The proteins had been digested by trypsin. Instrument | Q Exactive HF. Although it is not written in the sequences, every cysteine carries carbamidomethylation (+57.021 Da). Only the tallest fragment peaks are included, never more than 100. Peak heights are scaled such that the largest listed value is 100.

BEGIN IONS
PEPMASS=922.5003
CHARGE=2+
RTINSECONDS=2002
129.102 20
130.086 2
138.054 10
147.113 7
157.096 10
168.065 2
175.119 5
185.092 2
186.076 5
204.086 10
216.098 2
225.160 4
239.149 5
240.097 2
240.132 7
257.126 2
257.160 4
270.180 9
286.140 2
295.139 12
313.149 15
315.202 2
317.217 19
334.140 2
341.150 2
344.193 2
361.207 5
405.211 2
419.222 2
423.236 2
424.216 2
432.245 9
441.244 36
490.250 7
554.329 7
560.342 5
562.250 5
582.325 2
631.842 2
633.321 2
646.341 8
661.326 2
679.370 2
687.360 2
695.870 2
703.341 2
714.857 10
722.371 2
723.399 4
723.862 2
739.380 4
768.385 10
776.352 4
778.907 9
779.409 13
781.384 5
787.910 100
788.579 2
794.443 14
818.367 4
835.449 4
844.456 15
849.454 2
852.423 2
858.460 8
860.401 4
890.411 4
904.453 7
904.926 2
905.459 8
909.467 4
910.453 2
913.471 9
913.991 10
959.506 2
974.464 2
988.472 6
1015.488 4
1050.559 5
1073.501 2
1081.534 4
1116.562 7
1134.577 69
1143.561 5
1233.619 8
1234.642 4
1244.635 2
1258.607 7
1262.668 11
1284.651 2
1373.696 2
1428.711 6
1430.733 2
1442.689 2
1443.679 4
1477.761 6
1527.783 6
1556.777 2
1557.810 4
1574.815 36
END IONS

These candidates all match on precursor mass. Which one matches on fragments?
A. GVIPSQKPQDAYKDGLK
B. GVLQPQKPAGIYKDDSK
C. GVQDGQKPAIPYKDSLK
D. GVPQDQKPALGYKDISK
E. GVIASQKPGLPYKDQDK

A, i.e. GVIPSQKPQDAYKDGLK. Totals of matched b and y ions: 23 for A, 7 for B, 4 for C, 4 for D and 8 for E.

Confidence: almost certain, 99%
Identified fragments:
* 129.102 = a2
* 130.086 = y1-NH3
* 147.113 = y1
* 157.096 = b2
* 185.092 = internal PS
* 216.098 = internal SQ
* 257.160 = internal QK
* 270.180 = b3
* 286.140 = internal DGL
* 295.139 = internal PSQ-H2O
* 313.149 = internal PSQ
* 317.217 = y3
* 344.193 = internal SQK
* 432.245 = y4
* 441.244 = internal PSQK
* 554.329 = a6
* 560.342 = y5
* 582.325 = b6
* 631.842 = y11^2
* 687.360 = y12-NH3^2
* 695.870 = y12^2
* 703.341 = internal PQDAYK
* 723.399 = y6
* 739.380 = y13^2
* 778.907 = y14-H2O^2
* 779.409 = y14-NH3^2
* 787.910 = y14^2
* 794.443 = y7
* 835.449 = y15-H2O^2
* 844.456 = y15^2
* 849.454 = b16^2
* 909.467 = y8
* 913.991 = prec-NH3^2
* 1050.559 = b10
* 1116.562 = y10-H2O
* 1134.577 = y10
* 1262.668 = y11
* 1284.651 = b12
* 1373.696 = y12-NH3
* 1477.761 = y13
* 1527.783 = b14
* 1557.810 = y14-NH3
* 1574.815 = y14